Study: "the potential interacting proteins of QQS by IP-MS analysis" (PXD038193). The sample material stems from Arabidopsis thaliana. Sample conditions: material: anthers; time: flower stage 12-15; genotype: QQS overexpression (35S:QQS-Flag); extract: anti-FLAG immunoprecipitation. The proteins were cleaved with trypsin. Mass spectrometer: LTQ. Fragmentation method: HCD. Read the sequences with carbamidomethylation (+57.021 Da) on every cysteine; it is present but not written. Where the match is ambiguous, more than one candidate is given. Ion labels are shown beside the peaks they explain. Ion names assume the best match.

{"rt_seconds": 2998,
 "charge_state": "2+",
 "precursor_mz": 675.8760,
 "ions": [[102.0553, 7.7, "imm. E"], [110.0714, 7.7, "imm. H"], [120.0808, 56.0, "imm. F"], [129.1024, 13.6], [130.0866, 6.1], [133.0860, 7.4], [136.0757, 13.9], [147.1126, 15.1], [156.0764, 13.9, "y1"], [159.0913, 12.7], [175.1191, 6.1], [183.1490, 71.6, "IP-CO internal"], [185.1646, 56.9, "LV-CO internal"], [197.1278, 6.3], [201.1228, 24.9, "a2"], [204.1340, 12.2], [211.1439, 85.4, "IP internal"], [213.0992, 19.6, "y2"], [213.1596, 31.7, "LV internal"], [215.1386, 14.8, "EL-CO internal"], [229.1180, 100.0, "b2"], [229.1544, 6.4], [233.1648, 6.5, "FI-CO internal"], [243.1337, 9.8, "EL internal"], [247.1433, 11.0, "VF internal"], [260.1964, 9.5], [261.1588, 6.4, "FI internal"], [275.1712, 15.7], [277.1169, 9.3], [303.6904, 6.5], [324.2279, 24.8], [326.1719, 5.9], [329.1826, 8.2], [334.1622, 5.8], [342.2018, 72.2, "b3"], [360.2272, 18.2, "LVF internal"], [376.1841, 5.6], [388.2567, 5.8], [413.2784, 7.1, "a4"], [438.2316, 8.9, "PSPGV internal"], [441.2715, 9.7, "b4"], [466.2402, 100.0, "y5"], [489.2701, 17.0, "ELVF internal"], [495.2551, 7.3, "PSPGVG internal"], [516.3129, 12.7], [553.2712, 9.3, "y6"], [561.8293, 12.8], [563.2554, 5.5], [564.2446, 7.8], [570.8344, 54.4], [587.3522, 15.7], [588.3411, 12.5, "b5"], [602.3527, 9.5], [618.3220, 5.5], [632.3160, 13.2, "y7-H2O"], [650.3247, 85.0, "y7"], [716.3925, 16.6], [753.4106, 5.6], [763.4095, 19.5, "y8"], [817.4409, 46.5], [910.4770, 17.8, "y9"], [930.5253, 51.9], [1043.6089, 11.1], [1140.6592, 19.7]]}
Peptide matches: {"VELVFIPSPGVGH": 0.99}
Modifications: none; Theoretical neutral mass: 1349.7343 Da; Precursor mass error: +2.3 ppm; Share of listed intensity explained: 66%; Bonds covered: 9 of 12; Measured neutral mass: 1349.737 Da; Order not fixed by the main ion series: V1-E2, P9-V11